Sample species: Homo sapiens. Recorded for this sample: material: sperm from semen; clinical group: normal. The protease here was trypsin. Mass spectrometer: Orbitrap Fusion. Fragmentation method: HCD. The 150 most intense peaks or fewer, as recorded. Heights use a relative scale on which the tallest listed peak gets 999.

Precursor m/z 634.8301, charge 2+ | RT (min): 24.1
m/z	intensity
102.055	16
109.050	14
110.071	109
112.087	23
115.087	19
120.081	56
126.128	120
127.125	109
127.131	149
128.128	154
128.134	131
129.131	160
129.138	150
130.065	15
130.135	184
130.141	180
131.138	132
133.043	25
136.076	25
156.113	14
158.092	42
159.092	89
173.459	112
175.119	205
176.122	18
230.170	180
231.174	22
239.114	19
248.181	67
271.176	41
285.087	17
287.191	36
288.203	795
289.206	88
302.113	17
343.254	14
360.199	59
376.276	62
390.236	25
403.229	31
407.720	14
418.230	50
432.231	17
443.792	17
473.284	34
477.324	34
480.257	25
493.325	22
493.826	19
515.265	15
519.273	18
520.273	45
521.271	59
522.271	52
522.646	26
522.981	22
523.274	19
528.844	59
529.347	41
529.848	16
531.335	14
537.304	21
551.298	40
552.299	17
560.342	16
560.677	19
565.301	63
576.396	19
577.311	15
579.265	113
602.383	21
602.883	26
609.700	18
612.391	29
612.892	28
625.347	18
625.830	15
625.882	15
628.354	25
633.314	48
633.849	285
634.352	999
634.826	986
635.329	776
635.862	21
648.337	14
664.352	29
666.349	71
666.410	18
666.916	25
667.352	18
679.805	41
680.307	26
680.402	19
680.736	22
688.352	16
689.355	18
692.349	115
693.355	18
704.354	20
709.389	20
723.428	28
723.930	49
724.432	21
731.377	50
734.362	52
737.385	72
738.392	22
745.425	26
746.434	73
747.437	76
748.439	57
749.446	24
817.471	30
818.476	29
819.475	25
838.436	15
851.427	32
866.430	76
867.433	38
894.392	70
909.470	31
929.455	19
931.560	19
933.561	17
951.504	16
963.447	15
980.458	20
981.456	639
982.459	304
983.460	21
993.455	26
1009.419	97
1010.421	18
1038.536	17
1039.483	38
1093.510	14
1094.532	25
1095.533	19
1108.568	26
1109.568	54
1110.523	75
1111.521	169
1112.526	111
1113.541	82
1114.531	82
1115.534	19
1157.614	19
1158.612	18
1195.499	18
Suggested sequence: [TMT6plex]-GMFTAEDLR
Reliability: 99%
Mods: a TMT 6/10/11-plex tag on the N-terminus | Molecular formula: C52[13C]4H90N13[15N]O17S | Calculated mass: 1267.6434 Da | Intensity explained: 56% | Source protein: V-type proton ATPase subunit F (ATP6V1F, Q16864) | Precursor neutral mass: 1267.646 Da | Order taken from the database: none
Assigned peaks:
precursor^2+	634.83
y2	288.20
precursor^2+ 13C	635.33
b7	981.46
b7 13C	982.46
y1	175.12
reporter	130.14
reporter	130.14
intact tag	230.17
reporter	129.13
reporter	128.13
reporter	129.14
reporter	127.13
reporter	131.14
reporter	128.13
reporter	126.13
reporter	127.13
y2 13C	289.21
b6	866.43
b5	737.39
b4	666.35
b3	565.30
imm. F	120.08
b2	418.23
y1-NH3	158.09
y2-NH3	271.18
b6 13C	867.43
b1	287.19
y7	851.43
y3	403.23
b8	1094.53
a2	390.24
imm. R-NH3	112.09
intact tag 13C	231.17
b5 13C	738.39
a3	537.30
b7 13C2	983.46
a5	709.39
y6	704.35
b8 13C	1095.53
b4 13C	667.35
y1 13C	176.12
imm. E	102.06
a6	838.44
b7-H2O	963.45
precursor-H2O^2+	625.83
b4-H2O	648.34